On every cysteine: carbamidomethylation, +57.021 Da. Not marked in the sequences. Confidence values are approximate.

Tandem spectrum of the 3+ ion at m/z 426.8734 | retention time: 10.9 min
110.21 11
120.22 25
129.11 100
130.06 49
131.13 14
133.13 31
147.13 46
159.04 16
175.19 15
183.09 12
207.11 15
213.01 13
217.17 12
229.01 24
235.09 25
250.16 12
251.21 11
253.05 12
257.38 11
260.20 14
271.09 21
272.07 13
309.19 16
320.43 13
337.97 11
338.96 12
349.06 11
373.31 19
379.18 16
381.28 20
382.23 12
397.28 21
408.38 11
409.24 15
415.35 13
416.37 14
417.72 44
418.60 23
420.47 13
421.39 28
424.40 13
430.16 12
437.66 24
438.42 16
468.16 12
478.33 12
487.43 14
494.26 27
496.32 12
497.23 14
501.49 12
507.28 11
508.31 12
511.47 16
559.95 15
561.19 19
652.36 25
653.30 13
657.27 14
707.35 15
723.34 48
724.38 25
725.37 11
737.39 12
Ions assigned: 110.21 (Imm-H) | 120.22 (Imm-F) | 129.11 (y_1-H2O) | 133.13 (a_1) | 147.13 (y_1) | 260.20 (y_2) | 397.28 (y_3) | 437.66 (y_7 2+) | 494.26 (y_4) | 511.47 (y_8 2+) | 559.95 (y_9 2+) | 657.27 (b_5) | 737.39 (y_6)
Proposed peptides:
1. CPFHDQPHLK (99%)
Formula: C57H83N17O15S | Precursor error: +0.7 ppm | Explained intensity: 29% | Backbone bonds with an ion: 9 of 9 | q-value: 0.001 | Protein: Cystatin-C (CST3, P01034) | Location: 109-118 | Taxon: Homo sapiens | Measured neutral mass: 1277.598 Da | Residues the ladder does not order: none

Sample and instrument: Sample source (organism): Homo sapiens. Conditions of this sample: material: cerebrospinal fluid; clinical group: non-pregnant. Proteolytic enzyme: trypsin. Peptides were fragmented with HCD and the spectra were recorded on Orbitrap Fusion Lumos. Fragment tolerance: 0.5 m/z.